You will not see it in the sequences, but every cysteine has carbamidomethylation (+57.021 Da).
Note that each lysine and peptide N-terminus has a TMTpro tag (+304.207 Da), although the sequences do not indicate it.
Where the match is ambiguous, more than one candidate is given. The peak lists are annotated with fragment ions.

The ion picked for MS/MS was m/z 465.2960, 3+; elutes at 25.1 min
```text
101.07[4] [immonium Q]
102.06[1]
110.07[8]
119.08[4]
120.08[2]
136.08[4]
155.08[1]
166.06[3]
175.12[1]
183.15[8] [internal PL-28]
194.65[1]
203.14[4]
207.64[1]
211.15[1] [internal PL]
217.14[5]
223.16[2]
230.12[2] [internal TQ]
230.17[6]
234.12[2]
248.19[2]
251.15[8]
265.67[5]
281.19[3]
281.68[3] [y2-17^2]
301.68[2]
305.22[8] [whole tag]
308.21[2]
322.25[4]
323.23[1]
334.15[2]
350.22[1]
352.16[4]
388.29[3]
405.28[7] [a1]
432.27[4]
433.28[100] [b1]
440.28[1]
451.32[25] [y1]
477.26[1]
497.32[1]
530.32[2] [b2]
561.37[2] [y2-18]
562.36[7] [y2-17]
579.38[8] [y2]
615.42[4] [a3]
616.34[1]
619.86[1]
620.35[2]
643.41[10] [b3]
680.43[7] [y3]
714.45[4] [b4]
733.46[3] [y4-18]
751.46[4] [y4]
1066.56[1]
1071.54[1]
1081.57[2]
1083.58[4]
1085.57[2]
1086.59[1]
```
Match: QPLATQK (prob. 99%)
Elemental formula: C50[13C]14H110N12[15N]4O17; Calculated monoisotopic mass: 1392.8586 Da; Observed mass: 1392.866 Da; Stretches of unproven order: none

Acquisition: Source species: Mus musculus. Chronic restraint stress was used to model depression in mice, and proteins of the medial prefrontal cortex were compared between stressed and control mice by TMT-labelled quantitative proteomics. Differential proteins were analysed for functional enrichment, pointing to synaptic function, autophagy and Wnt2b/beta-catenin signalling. The sample: material: medial prefrontal cortex. The protease here was trypsin. Instrument of acquisition: Orbitrap Fusion Lumos.